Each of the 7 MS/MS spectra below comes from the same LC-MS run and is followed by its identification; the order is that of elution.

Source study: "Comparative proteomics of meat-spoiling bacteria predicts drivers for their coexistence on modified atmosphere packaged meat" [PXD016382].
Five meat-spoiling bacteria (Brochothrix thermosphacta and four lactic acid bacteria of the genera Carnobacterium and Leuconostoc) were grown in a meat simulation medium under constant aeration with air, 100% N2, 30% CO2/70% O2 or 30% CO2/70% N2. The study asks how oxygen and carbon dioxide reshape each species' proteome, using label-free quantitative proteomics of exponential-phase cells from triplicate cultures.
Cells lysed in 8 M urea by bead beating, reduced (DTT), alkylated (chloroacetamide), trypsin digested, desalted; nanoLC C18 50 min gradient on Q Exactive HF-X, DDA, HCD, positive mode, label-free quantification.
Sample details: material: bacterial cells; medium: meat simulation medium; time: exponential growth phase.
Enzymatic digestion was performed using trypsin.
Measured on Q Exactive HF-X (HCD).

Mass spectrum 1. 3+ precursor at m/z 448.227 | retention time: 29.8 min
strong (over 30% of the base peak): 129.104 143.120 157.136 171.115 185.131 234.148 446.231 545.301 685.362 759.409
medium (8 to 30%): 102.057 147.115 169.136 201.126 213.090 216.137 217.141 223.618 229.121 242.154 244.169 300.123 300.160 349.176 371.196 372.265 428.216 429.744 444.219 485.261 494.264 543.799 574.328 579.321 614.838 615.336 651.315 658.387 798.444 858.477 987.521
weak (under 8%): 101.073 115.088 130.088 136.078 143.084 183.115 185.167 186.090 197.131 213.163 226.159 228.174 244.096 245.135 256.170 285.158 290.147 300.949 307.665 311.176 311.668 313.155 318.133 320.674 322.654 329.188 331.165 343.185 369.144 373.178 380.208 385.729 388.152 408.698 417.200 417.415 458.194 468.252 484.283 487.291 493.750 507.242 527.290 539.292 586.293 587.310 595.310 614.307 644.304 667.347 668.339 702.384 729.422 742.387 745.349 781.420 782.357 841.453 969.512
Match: ENIVAATHC[Carbamidomethyl]ATR
Probability correct: 0.90
Formula: C54H91N19O19S; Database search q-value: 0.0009; Source protein: protein-N(pi)-phosphohistidine--sucrose phosphotransferase (RAK27_02515, A0AAW9JMA3)
What each peak is:
m/z 102.057: a1
m/z 444.219: y8²⁺
m/z 507.242: y4
m/z 527.290: b5
m/z 322.654: y5²⁺
m/z 408.698: y7²⁺
m/z 493.750: y9²⁺
m/z 373.178: y6²⁺
m/z 745.349: y6
m/z 329.188: a3
m/z 644.304: y5
m/z 244.096: b2

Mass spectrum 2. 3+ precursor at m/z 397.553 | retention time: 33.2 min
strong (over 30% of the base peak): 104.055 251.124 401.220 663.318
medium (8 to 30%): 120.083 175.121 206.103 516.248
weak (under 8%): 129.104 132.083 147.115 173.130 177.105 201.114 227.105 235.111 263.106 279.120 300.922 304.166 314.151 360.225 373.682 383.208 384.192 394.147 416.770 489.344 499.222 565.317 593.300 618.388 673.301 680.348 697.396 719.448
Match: NDELTETLKK
Probability correct: 0.90
Formula: C50H87N13O20; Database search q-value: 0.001; Source protein: Helix-turn-helix transcriptional regulator (RAK27_03760, A0AAW9JW89)
What each peak is:
m/z 360.225: y6²⁺
m/z 147.115: y1
m/z 618.388: y5
m/z 489.344: y4

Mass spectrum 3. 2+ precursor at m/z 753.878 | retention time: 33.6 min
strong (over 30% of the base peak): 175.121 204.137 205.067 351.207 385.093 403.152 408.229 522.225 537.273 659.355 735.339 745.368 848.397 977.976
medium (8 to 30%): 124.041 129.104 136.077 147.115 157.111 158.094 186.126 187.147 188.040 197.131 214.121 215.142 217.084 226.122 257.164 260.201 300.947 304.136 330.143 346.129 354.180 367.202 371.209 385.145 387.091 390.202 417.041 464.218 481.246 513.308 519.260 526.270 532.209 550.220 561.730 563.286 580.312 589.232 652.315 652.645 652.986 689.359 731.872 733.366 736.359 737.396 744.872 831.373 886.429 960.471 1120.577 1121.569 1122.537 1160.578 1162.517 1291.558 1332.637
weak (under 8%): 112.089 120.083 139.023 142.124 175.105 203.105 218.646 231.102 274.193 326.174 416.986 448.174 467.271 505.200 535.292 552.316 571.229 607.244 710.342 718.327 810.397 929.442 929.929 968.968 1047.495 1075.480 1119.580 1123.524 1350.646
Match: RGATFAEDQAIGDR
Probability correct: 0.90
Formula: C62H99N21O23; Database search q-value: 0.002; Source protein: isochorismate synthase (RAK27_10685, A0AAW9JWX6)
What each peak is:
m/z 175.121: y1
m/z 745.368: precursor-NH3²⁺
m/z 848.397: b8
m/z 659.355: y6
m/z 744.872: precursor-H2O²⁺
m/z 1332.637: b13
m/z 733.366: b7
m/z 157.111: y1-H2O
m/z 158.094: y1-NH3
m/z 330.143: y3-NH3
m/z 1160.578: b11
m/z 831.373: b8-NH3
m/z 1350.646: y13
m/z 112.089: immonium R-NH3
m/z 1047.495: b10
m/z 120.083: immonium F

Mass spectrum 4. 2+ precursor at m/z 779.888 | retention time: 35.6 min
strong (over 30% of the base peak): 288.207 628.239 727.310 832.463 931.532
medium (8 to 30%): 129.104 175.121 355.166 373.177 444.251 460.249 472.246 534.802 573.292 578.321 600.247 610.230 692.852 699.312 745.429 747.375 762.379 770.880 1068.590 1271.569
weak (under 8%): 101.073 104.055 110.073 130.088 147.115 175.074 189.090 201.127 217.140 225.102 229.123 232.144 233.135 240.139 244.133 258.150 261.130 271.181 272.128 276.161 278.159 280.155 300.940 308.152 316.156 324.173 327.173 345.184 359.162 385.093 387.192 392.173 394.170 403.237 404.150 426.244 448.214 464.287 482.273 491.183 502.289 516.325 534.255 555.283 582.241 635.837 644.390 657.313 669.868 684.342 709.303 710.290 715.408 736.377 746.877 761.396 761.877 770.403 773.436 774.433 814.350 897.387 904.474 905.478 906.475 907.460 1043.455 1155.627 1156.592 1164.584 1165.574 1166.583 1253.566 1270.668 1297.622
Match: SSNDSHVSTQLDLR
Probability correct: 0.99
Formula: C62H103N21O26; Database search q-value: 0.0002; Source protein: Endonuclease MutS2 (mutS2, A0AAW9JPK1)
What each peak is:
m/z 288.207: y2
m/z 832.463: y7
m/z 931.532: y8
m/z 727.310: b7
m/z 628.239: b6
m/z 770.880: precursor-H2O²⁺
m/z 1271.569: b12
m/z 1068.590: y9
m/z 534.802: y9²⁺
m/z 578.321: y10²⁺
m/z 600.247: a6
m/z 692.852: y12²⁺
m/z 745.429: y6
m/z 175.121: y1
m/z 610.230: b6-H2O
m/z 699.312: a7
m/z 110.073: immonium H
m/z 403.237: y3
m/z 1155.627: y10
m/z 814.350: b8
m/z 201.127: int(LD-CO)
m/z 736.377: y13²⁺
m/z 404.150: b4
m/z 516.325: y4
m/z 635.837: y11²⁺
m/z 491.183: b5
m/z 225.102: int(SH)
m/z 1270.668: y11
m/z 710.290: b7-NH3
m/z 709.303: b7-H2O
m/z 229.123: int(LD)
m/z 324.173: int(SHV)
m/z 1253.566: b12-H2O
m/z 175.074: b2
m/z 897.387: b9-H2O
m/z 684.342: y12-NH3²⁺
m/z 189.090: int(ST)
m/z 1043.455: b10
m/z 101.073: immonium Q
m/z 271.181: y2-NH3

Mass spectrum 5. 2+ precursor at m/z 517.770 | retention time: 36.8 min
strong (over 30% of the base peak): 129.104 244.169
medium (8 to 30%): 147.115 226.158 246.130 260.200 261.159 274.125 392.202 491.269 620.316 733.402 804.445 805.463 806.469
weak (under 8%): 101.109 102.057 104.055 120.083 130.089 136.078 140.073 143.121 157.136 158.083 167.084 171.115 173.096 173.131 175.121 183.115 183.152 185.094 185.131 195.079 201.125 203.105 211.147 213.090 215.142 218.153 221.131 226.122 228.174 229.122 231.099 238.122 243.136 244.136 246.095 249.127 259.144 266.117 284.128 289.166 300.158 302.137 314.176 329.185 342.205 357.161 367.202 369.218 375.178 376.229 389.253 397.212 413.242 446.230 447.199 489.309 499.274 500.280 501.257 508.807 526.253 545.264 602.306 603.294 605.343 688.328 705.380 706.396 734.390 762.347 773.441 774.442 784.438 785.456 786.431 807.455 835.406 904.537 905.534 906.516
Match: ETAIEVMNK
Probability correct: 0.99
Formula: C43H75N11O16S; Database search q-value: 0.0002; Source protein: Leucine--tRNA ligase (leuS, A0AAW9K734)
What each peak is:
m/z 129.104: y1-H2O
m/z 620.316: y5
m/z 147.115: y1
m/z 491.269: y4
m/z 261.159: y2
m/z 392.202: y3
m/z 804.445: y7
m/z 733.402: y6
m/z 213.090: b2-H2O
m/z 602.306: y5-H2O
m/z 203.105: a2
m/z 130.089: y1-NH3
m/z 284.128: b3-H2O
m/z 397.212: b4-H2O
m/z 314.176: int(AIE)
m/z 101.109: immonium K
m/z 244.136: y2-NH3
m/z 231.099: b2
m/z 302.137: b3
m/z 102.057: a1
m/z 375.178: y3-NH3
m/z 786.431: y7-H2O
m/z 413.242: int(AIEV)
m/z 526.253: b5-H2O
m/z 104.055: immonium M
m/z 342.205: int(IEV)
m/z 603.294: y5-NH3
m/z 367.202: y6²⁺

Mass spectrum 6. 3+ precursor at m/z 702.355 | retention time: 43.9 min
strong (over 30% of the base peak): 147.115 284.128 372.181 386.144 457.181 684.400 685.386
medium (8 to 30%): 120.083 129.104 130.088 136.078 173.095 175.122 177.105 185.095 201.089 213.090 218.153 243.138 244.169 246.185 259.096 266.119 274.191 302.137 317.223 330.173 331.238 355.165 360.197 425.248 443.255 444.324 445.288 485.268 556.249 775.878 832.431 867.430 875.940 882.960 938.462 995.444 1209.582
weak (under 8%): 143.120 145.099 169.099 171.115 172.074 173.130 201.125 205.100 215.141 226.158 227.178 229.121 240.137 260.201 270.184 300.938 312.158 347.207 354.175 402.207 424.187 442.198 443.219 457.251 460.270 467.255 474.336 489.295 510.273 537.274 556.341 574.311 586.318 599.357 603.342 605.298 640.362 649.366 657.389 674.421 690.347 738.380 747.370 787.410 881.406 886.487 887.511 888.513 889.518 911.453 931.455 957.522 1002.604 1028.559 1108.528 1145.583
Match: DPAASLGNGLTINSM[Oxidation]HYTAR
Probability correct: 0.90
Formula: C88H141N27O31S; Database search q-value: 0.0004; Source protein: Arginine deiminase (arcA, A0AAW9JM70)
What each peak is:
m/z 284.128: b3
m/z 213.090: b2
m/z 355.165: b4
m/z 185.095: a2
m/z 995.444: y8
m/z 938.462: y18-NH3²⁺
m/z 175.122: y1
m/z 136.078: immonium Y
m/z 775.878: y14²⁺
m/z 1209.582: y10
m/z 875.940: y16²⁺
m/z 266.119: b3-H2O
m/z 867.430: y16-NH3²⁺
m/z 832.431: y15²⁺
m/z 510.273: y4
m/z 424.187: b5-H2O
m/z 931.455: y8-CH4SO
m/z 442.198: b5
m/z 347.207: y3
m/z 240.137: int(PAA)
m/z 605.298: y10²⁺
m/z 881.406: y7
m/z 537.274: b6-H2O
m/z 1145.583: y10-CH4SO
m/z 747.370: y13²⁺
m/z 1108.528: y9
m/z 911.453: y17²⁺
m/z 690.347: y12²⁺

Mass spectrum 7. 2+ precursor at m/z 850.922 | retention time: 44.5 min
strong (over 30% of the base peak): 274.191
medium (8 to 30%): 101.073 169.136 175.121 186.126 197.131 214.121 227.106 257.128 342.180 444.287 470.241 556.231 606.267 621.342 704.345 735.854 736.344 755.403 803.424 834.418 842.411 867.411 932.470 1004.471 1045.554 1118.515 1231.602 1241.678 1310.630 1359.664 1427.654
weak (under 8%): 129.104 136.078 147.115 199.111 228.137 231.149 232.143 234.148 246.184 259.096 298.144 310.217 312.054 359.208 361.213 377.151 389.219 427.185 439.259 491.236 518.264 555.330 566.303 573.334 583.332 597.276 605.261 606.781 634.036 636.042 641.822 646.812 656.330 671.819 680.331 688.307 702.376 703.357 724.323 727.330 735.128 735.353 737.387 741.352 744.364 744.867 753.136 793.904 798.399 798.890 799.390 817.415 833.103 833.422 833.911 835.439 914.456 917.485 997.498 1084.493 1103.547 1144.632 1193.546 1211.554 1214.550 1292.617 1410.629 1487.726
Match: NVQQLNHYWEDVR
Probability correct: 0.99
Formula: C75H109N23O23; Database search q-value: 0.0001
What each peak is:
m/z 274.191: y2
m/z 186.126: a2
m/z 1118.515: y8
m/z 704.345: y5
m/z 735.854: y11-NH3²⁺
m/z 867.411: y6
m/z 214.121: b2
m/z 842.411: precursor-NH3²⁺
m/z 1427.654: b11
m/z 342.180: b3
m/z 175.121: y1
m/z 1004.471: y7
m/z 1231.602: y9
m/z 470.241: b4
m/z 257.128: int(QQ)
m/z 101.073: immonium Q
m/z 1359.664: y10
m/z 744.867: y11²⁺ 13C
m/z 744.364: y11²⁺
m/z 389.219: y3
m/z 997.498: b8
m/z 735.353: y11-H2O²⁺
m/z 583.332: b5
m/z 136.078: immonium Y
m/z 518.264: y4
m/z 1487.726: y11
m/z 228.137: int(VQ)
m/z 793.904: y12²⁺
m/z 680.331: y10²⁺
m/z 555.330: a5
m/z 671.819: y10-NH3²⁺
m/z 1410.629: b11-NH3
m/z 566.303: b5-NH3